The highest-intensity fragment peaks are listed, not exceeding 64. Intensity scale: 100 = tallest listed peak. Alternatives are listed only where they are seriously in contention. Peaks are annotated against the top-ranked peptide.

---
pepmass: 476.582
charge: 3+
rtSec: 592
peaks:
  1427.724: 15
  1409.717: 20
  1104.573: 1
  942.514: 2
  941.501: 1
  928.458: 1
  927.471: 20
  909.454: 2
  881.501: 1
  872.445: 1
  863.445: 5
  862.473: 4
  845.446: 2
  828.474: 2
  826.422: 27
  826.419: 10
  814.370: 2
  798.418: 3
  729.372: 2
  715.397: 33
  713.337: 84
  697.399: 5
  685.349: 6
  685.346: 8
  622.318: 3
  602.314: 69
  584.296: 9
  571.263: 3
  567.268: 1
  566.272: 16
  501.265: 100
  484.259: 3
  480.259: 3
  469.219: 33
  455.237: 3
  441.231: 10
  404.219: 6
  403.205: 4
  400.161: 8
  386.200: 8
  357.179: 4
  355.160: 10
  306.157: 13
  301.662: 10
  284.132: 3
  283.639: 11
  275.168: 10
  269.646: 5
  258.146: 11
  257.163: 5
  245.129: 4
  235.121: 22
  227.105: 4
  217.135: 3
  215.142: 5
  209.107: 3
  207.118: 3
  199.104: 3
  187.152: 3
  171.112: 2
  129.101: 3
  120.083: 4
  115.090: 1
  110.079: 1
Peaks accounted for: 275.168: y2 | 404.219: y3 | 501.265: y4 | 602.314: y5 | 301.662: y5 2+ | 715.397: y6 | 862.473: y7 | 480.259: y8 2+ | 235.121: b2 | 306.157: b3 | 469.219: b4 | 566.272: b5 | 283.639: b5 2+ | 713.337: b6 | 357.179: b6 2+ | 826.422: b7 | 927.471: b8 | 129.101: y1-H2O | 258.146: y2-NH3 | 386.200: y3-H2O | 584.296: y5-H2O | 697.399: y6-H2O | 845.446: y7-NH3 | 941.501: y8-H2O | 1104.573: y9-H2O | 909.454: b8-H2O | 455.237: b8-H2O 2+ | 685.346: a6 | 1427.724: parent | 217.135: internal PF-CO | 245.129: internal PF | 355.160: internal PEQ | 441.231: internal LTPE | 120.083: immonium F
Rank 1: PHAYPFLTPEQK
ID confidence: 0.99
Mods: none
Chemical formula: C68H98N16O18
Calculated mass: 1426.7245 Da
Intensity explained: 83%
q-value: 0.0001
Neutral mass: 1426.724 Da
Stretches of unproven order: P1-H2, Q11-K12

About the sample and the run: Sample origin: Dicentrarchus labrax. Experimental condition: run type: pooled QC. The peptides come from proteins digested with trypsin. Instrument | TripleTOF 5600.